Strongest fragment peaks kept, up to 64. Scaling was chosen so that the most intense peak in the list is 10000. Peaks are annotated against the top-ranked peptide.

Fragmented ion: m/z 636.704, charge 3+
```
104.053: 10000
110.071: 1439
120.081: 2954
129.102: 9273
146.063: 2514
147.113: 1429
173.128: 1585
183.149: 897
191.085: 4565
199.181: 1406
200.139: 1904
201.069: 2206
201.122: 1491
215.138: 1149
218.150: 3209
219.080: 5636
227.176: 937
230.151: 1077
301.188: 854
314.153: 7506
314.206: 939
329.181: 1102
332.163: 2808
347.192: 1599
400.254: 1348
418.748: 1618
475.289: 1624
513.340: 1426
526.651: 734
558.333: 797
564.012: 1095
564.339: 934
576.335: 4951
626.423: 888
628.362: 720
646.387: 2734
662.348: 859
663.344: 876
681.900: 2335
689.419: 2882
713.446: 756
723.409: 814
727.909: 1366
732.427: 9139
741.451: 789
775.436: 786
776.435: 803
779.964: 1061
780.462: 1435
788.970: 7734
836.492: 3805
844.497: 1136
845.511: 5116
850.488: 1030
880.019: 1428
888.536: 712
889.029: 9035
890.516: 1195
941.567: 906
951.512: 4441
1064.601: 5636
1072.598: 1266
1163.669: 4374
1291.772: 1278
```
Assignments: 147.11 [y1 +K]; 218.15 [y2 +A]; 347.19 [y3 +E]; 475.29 [y4 +K]; 576.34 [y5 +T]; 689.42 [y6 +L]; 836.49 [y7 +F]; 418.75 [y7++]; 951.51 [y8 +D]; 1064.60 [y9 +L]; 1163.67 [y10 +V]; 1291.77 [y11 +K]; 646.39 [y11++]; 681.90 [y12++ +A]; 732.43 [y13++ +T]; 788.97 [y14++ +L]; 845.51 [y15++ +L]; 564.01 [y15+++]; 889.03 [y16++ +S]; 219.08 [b2 +MS]; 332.16 [b3 +L]; 844.50 [b8]; 1072.60 [b10 +LD]; 129.10 [y1-H2O]; 200.14 [y2-H2O]; 201.12 [y2-NH3]; 329.18 [y3-H2O]; 779.96 [y14-H2O++]; 780.46 [y14-NH3++]; 880.02 [y16-H2O++]; 201.07 [b2-H2O]; 314.15 [b3-H2O]; 191.09 [a2]; 199.18 [internal LL-CO]; 215.14 [internal LT]; 227.18 [internal LL]; 230.15 [internal TK]; 301.19 [internal TAK]; 314.21 [internal SLL]; 400.25 [internal TAKV]; 104.05 [immonium M]; 120.08 [immonium F]
Assignment: MSLLTAKVLDFLTKEAK - 99%
Modified residues: none
Cleavages seen: 16 of 16
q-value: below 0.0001
Taxon: Akkermansia muciniphila
Observed mass: 1907.090 Da

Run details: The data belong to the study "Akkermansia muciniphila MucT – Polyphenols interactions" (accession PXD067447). Material from Akkermansia muciniphila ATCC BAA-835 was analysed. Recorded for this sample: strain: MucT (ATCC BAA-835); material: cells; medium: basal medium; treatment: vehicle control; time: 21 h. enzyme=trypsin. MS instrument: Orbitrap Exploris 480 | fragmentation: HCD.